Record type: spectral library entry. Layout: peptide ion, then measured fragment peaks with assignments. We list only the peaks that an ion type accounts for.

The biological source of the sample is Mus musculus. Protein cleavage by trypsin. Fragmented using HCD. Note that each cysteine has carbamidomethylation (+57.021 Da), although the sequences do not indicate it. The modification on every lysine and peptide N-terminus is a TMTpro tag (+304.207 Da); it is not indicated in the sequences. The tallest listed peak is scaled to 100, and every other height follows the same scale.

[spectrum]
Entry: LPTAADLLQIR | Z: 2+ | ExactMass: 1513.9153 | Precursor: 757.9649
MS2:
158.092 ... 2.3 y1-NH3
175.119 ... 9.7 y1
242.150 ... 1.4 internal-LQ
271.177 ... 1.6 y2-NH3
288.204 ... 1.4 y2
305.214 ... 10.7 cleaved tag
355.234 ... 1.2 internal-LLQ
390.304 ... 17.1 a1
399.235 ... 1.3 y3-NH3
416.262 ... 1.4 y3
418.299 ... 52.6 b1
456.210 ... 4.0 internal-PTAAD
529.347 ... 1.9 y4
569.294 ... 1.8 internal-PTAADL
616.401 ... 2.0 b3
642.430 ... 34.2 y5
687.437 ... 2.1 b4
748.960 ... 3.9 p-H2O^2
828.494 ... 2.9 y7
873.501 ... 17.4 b6
899.532 ... 3.7 y8
986.585 ... 4.7 b7
1000.578 ... 3.1 y9
1079.620 ... 2.7 y10-H2O
1080.605 ... 2.1 y10-NH3
1097.630 ... 100.0 y10
1099.669 ... 4.4 b8
1227.730 ... 2.9 b9
How sure: 0.99

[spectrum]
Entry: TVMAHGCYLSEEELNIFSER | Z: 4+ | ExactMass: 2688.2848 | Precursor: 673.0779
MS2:
110.071 ... 5.5 imm. H
120.081 ... 11.0 imm. F
136.076 ... 14.1 imm. Y
175.119 ... 18.1 y1
199.071 ... 3.7 internal-SE-H2O
200.139 ... 10.1 internal-LN-CO
217.082 ... 9.0 internal-SE
228.135 ... 13.7 internal-LN
241.082 ... 11.1 internal-EE-H2O
259.093 ... 11.7 internal-EE
326.176 ... 4.1 y5^2
346.125 ... 5.9 internal-SEE
391.194 ... 36.8 y3
451.248 ... 4.2 b6^2
521.235 ... 7.0 y4-NH3
531.264 ... 18.1 b7^2
538.262 ... 100.0 y4
612.795 ... 38.3 b8^2
636.371 ... 3.9 b3
651.346 ... 39.7 y5
669.337 ... 40.9 b9^2
703.848 ... 23.6 b10-H2O^2
707.405 ... 10.6 b4
712.853 ... 17.9 b10^2
748.364 ... 12.7 y6-NH3
765.388 ... 73.5 y6
768.368 ... 20.9 b11-H2O^2
777.374 ... 26.7 b11^2
841.895 ... 50.4 b12^2
844.466 ... 8.3 b5
861.446 ... 5.8 y7-NH3
878.474 ... 27.6 y7
897.412 ... 8.0 b13-H2O^2
901.489 ... 3.7 b6
906.416 ... 51.0 b13^2
906.918 ... 62.2 b13^2 isotope
962.960 ... 6.7 b14^2
990.489 ... 8.0 y8-NH3
1007.516 ... 10.1 y8
1019.982 ... 9.1 b15^2
1136.560 ... 6.2 y9
How sure: 0.99

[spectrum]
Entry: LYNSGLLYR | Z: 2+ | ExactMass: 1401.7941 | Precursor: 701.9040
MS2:
136.076 ... 47.7 imm. Y
157.108 ... 6.2 y1-H2O
158.092 ... 22.6 y1-NH3
175.119 ... 97.1 y1
305.214 ... 20.4 cleaved tag
321.156 ... 35.3 y2-NH3
338.182 ... 10.6 y2
390.304 ... 19.9 a1
418.299 ... 53.4 b1
434.240 ... 12.9 y3-NH3
451.266 ... 8.4 y3
581.362 ... 21.5 b2
621.371 ... 23.2 y5
692.901 ... 15.0 p-H2O^2
693.391 ... 7.4 p-NH3^2
695.405 ... 21.1 b3
708.403 ... 25.1 y6
782.435 ... 9.9 b4
805.419 ... 7.8 y7-NH3
822.446 ... 24.6 y7
839.458 ... 72.4 b5
924.547 ... 22.6 a6
952.542 ... 96.0 b6
985.509 ... 100.0 y8
1037.631 ... 6.8 a7
1065.627 ... 57.7 b7
How sure: 0.99

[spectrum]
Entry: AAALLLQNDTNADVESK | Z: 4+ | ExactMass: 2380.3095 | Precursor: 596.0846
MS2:
186.087 ... 4.0 internal-NA
187.108 ... 7.6 internal-DV-CO
201.123 ... 3.6 internal-VE-CO
215.103 ... 2.9 internal-DV
216.098 ... 3.0 internal-TN
226.163 ... 5.1 y1^2
229.119 ... 6.5 internal-VE
230.077 ... 3.2 internal-ND
242.150 ... 7.4 internal-LQ
243.108 ... 3.4 internal-QN
269.680 ... 6.2 y2^2
301.114 ... 2.6 internal-NAD
305.214 ... 5.1 cleaved tag
325.196 ... 3.2 y3-H2O^2
331.125 ... 4.7 internal-NDT
376.253 ... 2.6 b1
402.162 ... 5.5 internal-DTNA
447.289 ... 8.5 b2
451.320 ... 48.7 y1
518.326 ... 39.2 b3
520.341 ... 2.9 y2-H2O
538.353 ... 88.1 y2
603.415 ... 4.0 a4
631.410 ... 100.0 b4
649.384 ... 14.7 y3-H2O
667.395 ... 59.7 y3
716.500 ... 2.6 a5
744.494 ... 88.8 b5
748.454 ... 3.7 y4-H2O
753.870 ... 2.5 y11-H2O^2
754.372 ... 3.5 y11-H2O^2 isotope
766.463 ... 13.8 y4
857.578 ... 28.2 b6
863.478 ... 3.7 y5-H2O
881.491 ... 11.7 y5
952.527 ... 5.1 y6
985.637 ... 13.1 b7
1167.616 ... 2.4 y8
1214.707 ... 4.2 b9
How sure: 0.99

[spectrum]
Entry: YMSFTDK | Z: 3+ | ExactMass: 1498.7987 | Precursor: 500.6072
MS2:
120.081 ... 100.0 imm. F
136.076 ... 8.7 imm. Y
189.087 ... 3.9 internal-TD-CO
217.082 ... 4.5 internal-TD
221.128 ... 3.3 internal-FT-CO
249.123 ... 2.7 internal-FT
283.677 ... 2.2 y2^2
305.214 ... 8.2 cleaved tag
334.201 ... 2.7 y3^2
398.730 ... 3.6 y4-H2O^2
440.283 ... 4.3 a1
442.247 ... 2.2 y5-H2O^2
451.320 ... 52.1 y1
468.278 ... 25.6 b1
494.604 ... 3.4 p-H2O^3
566.347 ... 49.0 y2
571.324 ... 2.4 a2
599.318 ... 26.9 b2
649.383 ... 2.4 y3-H2O
658.355 ... 5.3 a3
667.395 ... 29.0 y3
668.340 ... 33.4 b3-H2O
686.351 ... 51.5 b3
796.453 ... 2.8 y4-H2O
805.424 ... 8.1 a4
814.463 ... 2.0 y4
815.408 ... 6.6 b4-H2O
833.419 ... 16.9 b4
883.484 ... 2.7 y5-H2O
How sure: 0.99

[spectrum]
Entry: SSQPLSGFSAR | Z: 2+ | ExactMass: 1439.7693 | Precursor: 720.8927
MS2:
120.081 ... 23.2 imm. F
158.093 ... 15.1 y1-NH3
175.119 ... 61.9 y1
229.130 ... 7.4 y2-NH3
246.156 ... 11.5 y2
305.214 ... 14.4 cleaved tag
316.161 ... 16.2 y3-NH3
333.188 ... 8.6 y3
392.246 ... 37.2 b1
461.269 ... 5.6 b2-H2O
479.280 ... 19.0 b2
537.278 ... 16.9 y5
579.342 ... 19.8 a3
589.331 ... 9.8 b3-H2O
607.337 ... 97.0 b3
624.309 ... 16.8 y6
711.886 ... 50.6 p-H2O^2
789.479 ... 6.1 a5
817.419 ... 16.1 y8-NH3
817.475 ... 32.0 b5
834.447 ... 100.0 y8
904.505 ... 14.9 b6
945.481 ... 7.0 y9-NH3
961.528 ... 21.0 b7
962.504 ... 20.2 y9
1049.537 ... 49.5 y10
1080.598 ... 7.9 a8
1108.599 ... 18.3 b8
1195.629 ... 11.2 b9
How sure: 0.99